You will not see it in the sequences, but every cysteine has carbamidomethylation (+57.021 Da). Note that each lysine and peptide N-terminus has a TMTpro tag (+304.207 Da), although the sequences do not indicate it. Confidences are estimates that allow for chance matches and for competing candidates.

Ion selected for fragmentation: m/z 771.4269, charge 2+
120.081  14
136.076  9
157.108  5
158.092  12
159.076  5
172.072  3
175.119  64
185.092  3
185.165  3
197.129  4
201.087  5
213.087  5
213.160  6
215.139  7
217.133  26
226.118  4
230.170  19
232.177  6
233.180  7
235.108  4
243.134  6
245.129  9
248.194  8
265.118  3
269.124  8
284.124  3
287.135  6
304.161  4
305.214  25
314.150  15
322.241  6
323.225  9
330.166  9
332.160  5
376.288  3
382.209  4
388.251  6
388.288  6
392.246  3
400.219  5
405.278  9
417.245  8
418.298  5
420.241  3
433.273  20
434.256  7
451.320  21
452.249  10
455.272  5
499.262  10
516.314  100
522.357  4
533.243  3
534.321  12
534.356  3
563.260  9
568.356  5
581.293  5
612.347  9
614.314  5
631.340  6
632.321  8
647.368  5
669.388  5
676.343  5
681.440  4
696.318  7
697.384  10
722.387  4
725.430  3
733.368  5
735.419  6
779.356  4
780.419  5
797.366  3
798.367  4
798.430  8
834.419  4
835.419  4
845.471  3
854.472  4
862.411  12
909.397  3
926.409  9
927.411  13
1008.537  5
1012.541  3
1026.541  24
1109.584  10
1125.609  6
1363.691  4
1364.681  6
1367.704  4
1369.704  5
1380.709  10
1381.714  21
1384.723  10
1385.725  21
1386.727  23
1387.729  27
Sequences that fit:
- QTYTLDVLER, 99%
Mods: only the fixed ones
Molecular formula: C62[13C]7H113N15[15N]2O22
Mass error: -1.9 ppm
Backbone bonds with an ion: 9 of 9
Observed mass: 1540.839 Da
Stretches of unproven order: none
Labelled peaks: Y immonium 136.076 | y1-H2O 157.108 | y1-NH3 158.092 | y1 175.119 | y2-NH3 287.135 | y2 304.161 | cleaved tag 305.214 | int(TLD) 330.166 | y3-NH3 400.219 | a1 405.278 | y3 417.245 | b1 433.273 | y4 516.314 | b2 534.321 | y5-NH3 614.314 | y5 631.340 | a3 669.388 | b3 697.384 | b4-H2O 780.419 | b4 798.430 | y7 845.471 | y8 1008.537 | b6 1026.541 | y9 1109.584 | b7 1125.609

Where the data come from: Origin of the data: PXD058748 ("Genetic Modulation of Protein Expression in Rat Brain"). Sample species: Rattus norvegicus. Sample conditions: material: whole brain. Digestion enzyme: trypsin. The spectra come from Orbitrap Fusion, and fragmentation was by HCD.